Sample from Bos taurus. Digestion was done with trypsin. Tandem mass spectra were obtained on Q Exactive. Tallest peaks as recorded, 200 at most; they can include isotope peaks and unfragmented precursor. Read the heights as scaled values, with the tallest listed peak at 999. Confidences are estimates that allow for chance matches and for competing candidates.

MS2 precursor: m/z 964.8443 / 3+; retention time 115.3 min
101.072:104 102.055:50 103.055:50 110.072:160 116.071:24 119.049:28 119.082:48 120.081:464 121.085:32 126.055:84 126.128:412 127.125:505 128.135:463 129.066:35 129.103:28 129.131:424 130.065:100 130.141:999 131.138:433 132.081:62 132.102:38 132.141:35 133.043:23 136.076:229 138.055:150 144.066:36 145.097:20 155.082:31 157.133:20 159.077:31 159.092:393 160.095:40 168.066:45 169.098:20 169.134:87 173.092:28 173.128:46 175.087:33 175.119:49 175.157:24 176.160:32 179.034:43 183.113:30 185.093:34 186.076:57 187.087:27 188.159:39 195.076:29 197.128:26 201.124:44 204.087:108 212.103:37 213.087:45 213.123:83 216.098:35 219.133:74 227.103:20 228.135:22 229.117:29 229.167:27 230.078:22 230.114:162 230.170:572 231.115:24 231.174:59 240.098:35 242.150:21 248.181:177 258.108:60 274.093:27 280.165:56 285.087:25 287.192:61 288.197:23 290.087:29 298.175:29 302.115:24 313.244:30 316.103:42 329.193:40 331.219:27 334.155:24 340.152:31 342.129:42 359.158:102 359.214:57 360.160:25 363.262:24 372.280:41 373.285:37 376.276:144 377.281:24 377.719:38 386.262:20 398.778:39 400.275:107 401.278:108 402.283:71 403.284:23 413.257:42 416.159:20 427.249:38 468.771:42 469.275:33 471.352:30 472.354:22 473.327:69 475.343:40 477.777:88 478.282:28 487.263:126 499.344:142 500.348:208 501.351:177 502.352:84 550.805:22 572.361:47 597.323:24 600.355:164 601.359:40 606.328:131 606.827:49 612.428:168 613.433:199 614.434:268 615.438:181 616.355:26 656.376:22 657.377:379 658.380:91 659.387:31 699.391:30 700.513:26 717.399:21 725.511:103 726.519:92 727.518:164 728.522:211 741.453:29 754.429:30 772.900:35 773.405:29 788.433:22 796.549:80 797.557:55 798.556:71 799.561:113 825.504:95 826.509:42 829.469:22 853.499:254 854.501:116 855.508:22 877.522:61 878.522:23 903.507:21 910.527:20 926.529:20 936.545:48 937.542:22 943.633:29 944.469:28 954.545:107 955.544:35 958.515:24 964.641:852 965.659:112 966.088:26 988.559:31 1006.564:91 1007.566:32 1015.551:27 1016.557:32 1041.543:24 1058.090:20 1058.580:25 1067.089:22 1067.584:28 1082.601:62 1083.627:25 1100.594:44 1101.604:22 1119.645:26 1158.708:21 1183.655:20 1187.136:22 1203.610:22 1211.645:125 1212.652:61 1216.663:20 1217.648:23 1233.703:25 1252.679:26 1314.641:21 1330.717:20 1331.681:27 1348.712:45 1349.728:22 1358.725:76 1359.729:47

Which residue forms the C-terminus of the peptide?
Leucine or isoleucine, written L/I.

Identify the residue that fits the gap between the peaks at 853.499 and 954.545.
The separation is 101.046, consistent with threonine (T) at residue mass 101.048.

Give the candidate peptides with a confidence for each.
1. (tmt)-EQLGPVTQEFWDNLEK(tmt)ETASL, 99%

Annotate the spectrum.
| m/z | ion |
|---|---|
| 132.102 | y_1 |
| 219.133 | y_2 |
| 877.522 | y_6 |
| 1006.564 | y_7 |
| 1119.645 | y_8 |
| 1233.703 | y_9 |
| 1348.712 | y_10 |
| 1203.610 | y_19^2 |
| 359.214 | b_1 |
| 600.355 | b_3 |
| 657.377 | b_4 |
| 754.429 | b_5 |
| 853.499 | b_6 |
| 954.545 | b_7 |
| 1082.601 | b_8 |
| 1211.645 | b_9 |
| 1358.725 | b_10 |
| 1187.136 | b_16^2 |
| 201.124 | y_2-H2O |
| 988.559 | y_7-H2O |
| 1216.663 | y_9-NH3 |
| 1330.717 | y_10-H2O |
| 1331.681 | y_10-NH3 |
| 936.545 | b_7-H2O |
| 331.219 | a_1 |
| 572.361 | a_3 |
| 825.504 | a_6 |
| 1183.655 | a_9 |
| 280.165 | internal PVT-H2O |
| 298.175 | internal PVT |
| 359.158 | internal TQE |
| 416.159 | internal WDN |
| 717.399 | internal EK(tmt)ET |
| 101.072 | immonium Q |
| 102.055 | immonium E |
| 120.081 | immonium F |
| 159.092 | immonium W |
| 230.170 | cleaved tag |
| 126.128 | reporter ion |
| 127.125 | reporter ion |
| 128.135 | reporter ion |
| 129.131 | reporter ion |
| 130.141 | reporter ion |
| 131.138 | reporter ion |
| 121.085 | immonium F M+1 |
| 132.141 | reporter ion M+1 |
| 160.095 | immonium W M+1 |
| 231.174 | cleaved tag M+1 |
| 360.160 | internal TQE M+1 |
| 601.359 | b_3 M+1 |
| 658.380 | b_4 M+1 |
| 659.387 | b_4 M+2 |
| 826.509 | a_6 M+1 |
| 854.501 | b_6 M+1 |
| 855.508 | b_6 M+2 |
| 878.522 | y_6 M+1 |
| 937.542 | b_7-H2O M+1 |
| 955.544 | b_7 M+1 |
| 1007.566 | y_7 M+1 |
| 1212.652 | b_9 M+1 |
| 1349.728 | y_10 M+1 |
| 1359.729 | b_10 M+1 |

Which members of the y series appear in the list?
y1, y2, y6, y7, y8, y9, y10 and y19.

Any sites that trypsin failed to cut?
The sequence shows 1: after K16.